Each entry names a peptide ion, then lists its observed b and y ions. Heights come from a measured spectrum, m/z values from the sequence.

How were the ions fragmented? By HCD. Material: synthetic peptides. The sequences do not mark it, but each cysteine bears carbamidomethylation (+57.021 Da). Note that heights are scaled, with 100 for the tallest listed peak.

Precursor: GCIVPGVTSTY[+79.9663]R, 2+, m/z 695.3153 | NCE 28
175.119 <1.0> [y1]
218.059 <23.0> [b2]
331.143 <42.0> [b3]
430.212 <8.0> [b4]
480.713 <22.0> [y8^2]
530.247 <5.0> [y9^2]
707.276 <6.0> [y5]
863.366 <6.0> [y7]
960.419 <100.0> [y8]
1059.487 <8.0> [y9]
1172.571 <3.0> [y10]

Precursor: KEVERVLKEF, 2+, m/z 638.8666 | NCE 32
166.086 <23.0> [y1]
258.145 <14.9> [b2]
295.129 <8.1> [y2]
357.213 <9.5> [b3]
423.224 <28.4> [y3]
427.758 <12.2> [b7^2]
486.256 <5.4> [b4]
491.806 <59.5> [b8^2]
510.298 <6.8> [y8^2]
556.327 <100.0> [b9^2]
574.819 <8.1> [y9^2]
642.357 <10.8> [b5]
741.425 <12.2> [b6]
791.477 <12.2> [y6]
854.509 <85.1> [b7]
920.520 <25.7> [y7]
982.604 <68.9> [b8]
1019.588 <86.5> [y8]
1111.647 <4.1> [b9]
1148.631 <73.0> [y9]

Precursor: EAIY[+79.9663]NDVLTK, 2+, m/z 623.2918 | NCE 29
147.113 <10.0> [y1]
201.087 <11.0> [b2]
248.160 <14.0> [y2]
314.171 <2.0> [b3]
361.245 <16.0> [y3]
460.313 <7.0> [y4]
523.252 <100.0> [y8^2]
558.770 <6.0> [y9^2]
575.340 <11.0> [y5]
689.383 <21.0> [y6]
932.412 <64.0> [y7]
1045.497 <13.0> [y8]

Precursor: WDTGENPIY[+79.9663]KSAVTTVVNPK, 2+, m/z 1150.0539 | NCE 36
147.113 <18.0> [y1]
244.166 <100.0> [y2]
302.114 <12.0> [b2]
358.208 <46.0> [y3]
457.277 <20.0> [y4]
556.345 <7.0> [y5]
589.225 <6.0> [b5]
657.393 <9.0> [y6]
703.268 <14.0> [b6]
758.441 <20.0> [y7]
798.923 <16.0> [y14^2]
857.509 <10.0> [y8]
913.405 <6.0> [b8]
928.546 <10.0> [y9]
1015.578 <16.0> [y10]
1143.673 <15.0> [y11]
1156.435 <8.0> [b9]

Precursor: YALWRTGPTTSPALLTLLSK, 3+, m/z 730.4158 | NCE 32
147.113 <12.0> [y1]
234.145 <32.0> [y2]
235.108 <86.0> [b2]
347.229 <24.0> [y3]
348.192 <13.0> [b3]
424.724 <2.0> [b7^2]
460.313 <20.0> [y4]
473.251 <2.0> [b8^2]
478.313 <68.0> [y9^2]
521.829 <4.0> [y10^2]
523.775 <3.0> [b9^2]
534.271 <4.0> [b4]
561.361 <40.0> [y5]
617.814 <2.0> [b11^2]
666.341 <3.0> [b12^2]
674.445 <41.0> [y6]
690.372 <13.0> [b5]
701.859 <3.0> [b13^2]
787.529 <45.0> [y7]
791.420 <4.0> [b6]
828.488 <11.0> [y16^2]
848.441 <22.0> [b7]
858.566 <38.0> [y8]
865.467 <3.0> [b16^2]
921.528 <38.0> [y17^2]
922.009 <34.0> [b17^2]
955.619 <100.0> [y9]
978.070 <51.0> [y18^2]
978.551 <56.0> [b18^2]
1013.588 <21.0> [y19^2]
1042.651 <20.0> [y10]
1046.542 <14.0> [b9]
1143.698 <9.0> [y11]
1147.589 <14.0> [b10]
1234.621 <30.0> [b11]
1244.746 <4.0> [y12]
1402.711 <3.0> [b13]

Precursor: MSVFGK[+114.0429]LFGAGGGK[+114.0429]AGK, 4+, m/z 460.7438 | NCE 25
147.113 <7.0> [y1]
204.134 <16.0> [y2]
219.080 <26.0> [b2]
259.158 <3.0> [y4^2]
275.171 <17.0> [y3]
287.669 <11.0> [y5^2]
316.180 <19.0> [y6^2]
318.148 <14.0> [b3]
321.838 <4.0> [y10^3]
344.690 <35.0> [y7^2]
359.533 <2.0> [y11^3]
380.209 <21.0> [y8^2]
382.692 <4.0> [b6^2]
408.720 <35.0> [y9^2]
439.234 <3.0> [b7^2]
440.246 <6.0> [y12^3]
459.253 <5.0> [y13^3]
465.217 <6.0> [b4]
482.254 <55.0> [y10^2]
508.276 <20.0> [y14^3]
517.309 <8.0> [y4]
538.796 <18.0> [y11^2]
541.298 <8.0> [y15^3]
570.309 <9.0> [y16^3]
574.331 <19.0> [y5]
631.352 <35.0> [y6]
659.865 <12.0> [y12^2]
688.374 <100.0> [y7]
759.411 <17.0> [y8]
761.910 <63.0> [y14^2]
764.376 <12.0> [b6]
816.432 <36.0> [y9]
877.460 <7.0> [b7]
963.501 <9.0> [y10]
1076.585 <4.0> [y11]

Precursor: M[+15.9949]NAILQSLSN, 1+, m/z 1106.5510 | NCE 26
262.086 <38.0> [b2]
333.123 <82.0> [b3]
420.209 <7.0> [y4]
446.207 <100.0> [b4]
548.267 <21.0> [y5]
559.291 <46.0> [b5]
661.352 <21.0> [y6]
687.349 <38.0> [b6]
774.381 <33.0> [b7]
887.466 <17.0> [b8]
974.498 <13.0> [b9]

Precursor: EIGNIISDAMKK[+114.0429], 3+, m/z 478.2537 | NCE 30
243.134 <5.0> [b2]
389.251 <21.0> [y2]
397.197 <9.0> [y6^2]
414.198 <16.0> [b4]
453.739 <5.0> [y7^2]
520.291 <19.0> [y3]
527.282 <29.0> [b5]
567.303 <2.0> [y9^2]
591.328 <26.0> [y4]
595.814 <2.0> [y10^2]
706.355 <24.0> [y5]
793.387 <100.0> [y6]
906.471 <14.0> [y7]

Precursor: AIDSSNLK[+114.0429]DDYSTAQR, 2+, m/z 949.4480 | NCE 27
175.119 <13.0> [y1]
185.128 <11.0> [b2]
300.155 <16.0> [b3]
303.178 <12.0> [y2]
374.215 <16.0> [y3]
387.187 <8.0> [b4]
474.219 <3.0> [b5]
475.262 <17.0> [y4]
562.294 <33.0> [y5]
588.262 <11.0> [b6]
599.278 <3.0> [y9^2]
655.820 <8.0> [y10^2]
701.346 <23.0> [b7]
712.842 <8.0> [y11^2]
725.358 <30.0> [y6]
756.358 <5.0> [y12^2]
799.874 <24.0> [y13^2]
840.385 <32.0> [y7]
857.387 <31.0> [y14^2]
913.929 <3.0> [y15^2]
943.484 <18.0> [b8]
955.412 <100.0> [y8]
1058.511 <6.0> [b9]
1173.538 <6.0> [b10]
1197.549 <79.0> [y9]
1310.634 <28.0> [y10]
1336.602 <4.0> [b11]
1423.634 <3.0> [b12]
1424.676 <21.0> [y11]
1511.708 <12.0> [y12]
1598.740 <4.0> [y13]
1713.767 <6.0> [y14]

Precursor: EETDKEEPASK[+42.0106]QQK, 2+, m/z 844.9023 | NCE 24
147.113 <5.0> [y1]
259.092 <3.0> [b2]
275.171 <11.0> [y2]
403.230 <6.0> [y3]
475.167 <4.0> [b4]
603.262 <12.0> [b5]
607.822 <18.0> [y10^2]
660.367 <16.0> [y5]
665.336 <12.0> [y11^2]
715.860 <46.0> [y12^2]
732.305 <22.0> [b6]
780.381 <17.0> [y13^2]
828.457 <100.0> [y7]
861.347 <66.0> [b7]
957.500 <34.0> [y8]
1029.437 <4.0> [b9]
1086.543 <36.0> [y9]
1214.638 <5.0> [y10]
1414.633 <11.0> [b12]

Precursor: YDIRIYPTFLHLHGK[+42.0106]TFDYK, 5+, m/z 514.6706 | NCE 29
147.113 <24.0> [y1]
279.098 <6.0> [b2]
310.176 <100.0> [y2]
412.719 <2.0> [b6^2]
425.203 <9.0> [y3]
429.888 <6.0> [y10^3]
519.256 <6.0> [y8^2]
548.283 <10.0> [b4]
572.271 <3.0> [y4]
575.798 <11.0> [y9^2]
576.307 <4.0> [b14^3]
582.638 <23.0> [y14^3]
633.009 <2.0> [b15^3]
644.328 <38.0> [y10^2]
661.367 <61.0> [b5]
666.691 <2.0> [b16^3]
673.319 <14.0> [y5]
700.870 <30.0> [y11^2]
710.375 <3.0> [b11^2]
726.721 <3.0> [y17^3]
774.404 <28.0> [y12^2]
824.430 <11.0> [b6]
824.928 <23.0> [y13^2]
873.454 <18.0> [y14^2]
900.446 <12.0> [y7]
1022.531 <3.0> [b8]
1037.505 <12.0> [y8]
1150.589 <3.0> [y9]

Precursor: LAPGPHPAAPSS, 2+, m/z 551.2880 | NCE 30
106.050 <9.0> [y1]
185.128 <25.0> [b2]
193.082 <2.0> [y2]
290.135 <60.0> [y3]
361.172 <6.0> [y4]
432.209 <2.0> [y5]
455.251 <1.0> [b10^2]
459.227 <100.0> [y10^2]
494.746 <3.0> [y11^2]
529.262 <21.0> [y6]
573.314 <3.0> [b6]
741.404 <2.0> [b8]
763.373 <3.0> [y8]
812.441 <29.0> [b9]
820.395 <6.0> [y9]
917.448 <51.0> [y10]
988.485 <3.0> [y11]
996.526 <3.0> [b11]